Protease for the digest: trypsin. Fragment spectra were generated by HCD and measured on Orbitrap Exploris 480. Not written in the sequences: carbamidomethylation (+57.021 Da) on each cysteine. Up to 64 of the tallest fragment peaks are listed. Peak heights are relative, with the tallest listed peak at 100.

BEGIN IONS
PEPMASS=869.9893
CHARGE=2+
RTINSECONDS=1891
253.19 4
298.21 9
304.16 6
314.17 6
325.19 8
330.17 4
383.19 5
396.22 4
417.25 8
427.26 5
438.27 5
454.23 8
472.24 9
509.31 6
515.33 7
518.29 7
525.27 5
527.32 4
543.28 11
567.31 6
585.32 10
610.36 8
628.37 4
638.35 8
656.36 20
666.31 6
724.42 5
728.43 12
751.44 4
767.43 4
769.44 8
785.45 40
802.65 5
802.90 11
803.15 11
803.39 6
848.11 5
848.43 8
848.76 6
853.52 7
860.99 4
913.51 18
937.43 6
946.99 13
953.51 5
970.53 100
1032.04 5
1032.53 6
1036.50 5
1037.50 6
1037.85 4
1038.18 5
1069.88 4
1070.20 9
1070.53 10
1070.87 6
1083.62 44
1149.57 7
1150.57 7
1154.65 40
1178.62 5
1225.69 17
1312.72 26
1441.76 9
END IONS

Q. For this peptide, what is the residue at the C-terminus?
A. Arginine, i.e. R.

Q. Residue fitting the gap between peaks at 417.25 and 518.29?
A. Subtraction gives 101.04, which matches the residue mass of threonine (T) (101.05).

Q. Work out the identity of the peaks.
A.
304.16	y2
417.25	y3
518.29	y4
728.43	y6
785.45	y7
913.51	y8
970.53	y9
1083.62	y10
1154.65	y11
1225.69	y12
1312.72	y13
1441.76	y14
298.21	b3
585.32	b6
656.36	b7
769.44	b8
953.51	y9-NH3
567.31	b6-H2O
638.35	b7-H2O
751.44	b8-H2O
628.37	a7
860.99	precursor-H2O++
314.17	ALE internal
330.17	LES internal
396.22	QGPL internal

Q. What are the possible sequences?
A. LALESAALGQGPLTLER
ID confidence: confident, 99%

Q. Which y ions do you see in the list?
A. y2, y3, y4, y6, y7, y8, y9, y10, y11, y12, y13 and y14.

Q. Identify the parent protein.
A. Cytochrome P450 family protein (MXAN_1743, Q1DBI0), residues 294 to 310.

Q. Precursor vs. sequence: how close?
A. Referenced to the computed m/z of 869.9885, the error is +0.9 ppm.